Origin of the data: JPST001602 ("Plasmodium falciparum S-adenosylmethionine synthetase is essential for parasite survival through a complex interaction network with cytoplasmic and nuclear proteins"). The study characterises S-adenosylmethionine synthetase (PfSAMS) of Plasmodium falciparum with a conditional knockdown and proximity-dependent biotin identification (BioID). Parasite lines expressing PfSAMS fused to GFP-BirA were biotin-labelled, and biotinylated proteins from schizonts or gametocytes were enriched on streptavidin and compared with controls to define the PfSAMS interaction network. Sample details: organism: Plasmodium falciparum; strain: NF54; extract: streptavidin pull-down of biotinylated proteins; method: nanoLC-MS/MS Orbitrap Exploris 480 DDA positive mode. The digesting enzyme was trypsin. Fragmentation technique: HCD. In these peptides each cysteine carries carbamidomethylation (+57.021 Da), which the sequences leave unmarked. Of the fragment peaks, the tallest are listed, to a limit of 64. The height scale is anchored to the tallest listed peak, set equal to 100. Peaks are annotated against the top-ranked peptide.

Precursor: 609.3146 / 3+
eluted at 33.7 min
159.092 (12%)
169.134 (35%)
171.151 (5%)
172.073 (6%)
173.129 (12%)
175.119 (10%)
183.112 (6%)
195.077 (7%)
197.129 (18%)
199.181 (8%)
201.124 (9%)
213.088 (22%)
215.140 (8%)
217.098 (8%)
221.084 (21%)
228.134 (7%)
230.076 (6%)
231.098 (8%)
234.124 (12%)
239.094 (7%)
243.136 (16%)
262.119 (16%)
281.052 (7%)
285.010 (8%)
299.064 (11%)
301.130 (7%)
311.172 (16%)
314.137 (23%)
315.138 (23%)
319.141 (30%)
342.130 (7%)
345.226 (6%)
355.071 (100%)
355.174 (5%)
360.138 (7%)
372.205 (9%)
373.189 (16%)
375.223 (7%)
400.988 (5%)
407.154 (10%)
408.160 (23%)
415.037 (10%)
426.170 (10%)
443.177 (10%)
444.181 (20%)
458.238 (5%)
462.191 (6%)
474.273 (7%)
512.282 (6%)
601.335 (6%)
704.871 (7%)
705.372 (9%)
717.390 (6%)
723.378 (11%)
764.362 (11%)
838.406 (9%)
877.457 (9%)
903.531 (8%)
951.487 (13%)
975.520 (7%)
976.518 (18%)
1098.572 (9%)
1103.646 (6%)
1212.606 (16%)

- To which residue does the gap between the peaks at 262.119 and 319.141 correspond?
  The two peaks differ by 57.022; this matches glycine (G), residue mass 57.021.

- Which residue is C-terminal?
  K, that is, lysine.

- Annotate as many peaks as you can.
  a2 = 234.124; b2 = 262.119; b3-H2O = 301.130; b3 = 319.141; y3 = 375.223; y4 = 512.282; y12 2+ = 704.871; y6-H2O = 705.372; y6 = 723.378; y7 = 838.406; y8 = 951.487; y9 = 1098.572; y10 = 1212.606

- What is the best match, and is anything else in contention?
  FNGVPVNFLDNPHIDK - 99%

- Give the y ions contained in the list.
  y3, y4, y6, y7, y8, y9, y10 and y12.